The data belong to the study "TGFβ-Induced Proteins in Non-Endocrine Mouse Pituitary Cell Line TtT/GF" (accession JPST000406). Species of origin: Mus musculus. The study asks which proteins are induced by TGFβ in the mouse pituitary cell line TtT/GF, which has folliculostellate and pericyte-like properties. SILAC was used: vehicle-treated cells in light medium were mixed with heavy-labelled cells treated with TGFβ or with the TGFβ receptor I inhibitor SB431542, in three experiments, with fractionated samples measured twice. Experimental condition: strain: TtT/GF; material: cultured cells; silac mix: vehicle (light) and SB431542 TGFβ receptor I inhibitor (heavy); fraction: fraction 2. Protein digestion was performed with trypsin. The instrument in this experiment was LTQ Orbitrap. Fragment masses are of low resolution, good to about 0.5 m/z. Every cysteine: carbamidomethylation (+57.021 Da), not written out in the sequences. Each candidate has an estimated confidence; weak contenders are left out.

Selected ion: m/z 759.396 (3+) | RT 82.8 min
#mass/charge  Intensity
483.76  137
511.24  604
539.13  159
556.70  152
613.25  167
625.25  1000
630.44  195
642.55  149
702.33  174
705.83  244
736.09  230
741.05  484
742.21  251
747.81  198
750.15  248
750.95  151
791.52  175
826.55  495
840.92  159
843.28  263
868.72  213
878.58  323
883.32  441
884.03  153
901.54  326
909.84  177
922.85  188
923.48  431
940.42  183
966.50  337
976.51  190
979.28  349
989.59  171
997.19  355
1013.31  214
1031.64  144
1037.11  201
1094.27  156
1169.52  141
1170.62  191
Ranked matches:
* TNELGDGGVGLVLQGLQNPTCK(+6) (confidence 90%)
Modified residues: a heavy SILAC label on K22
Formula: C89[13C]6H160N28O34S
Taxon: Mus musculus
Neutral mass: 2275.166 Da
Fragment matches: 511.24 y4, 556.70 b12++, 613.25 b13++ or b6-NH3, 625.25 y5, 705.83 b15++, 826.55 b17++, 843.28 b9, 883.32 b18++ or b10-NH3, 909.84 y18++, 923.48 y8, 966.50 y19++, 1013.31 b11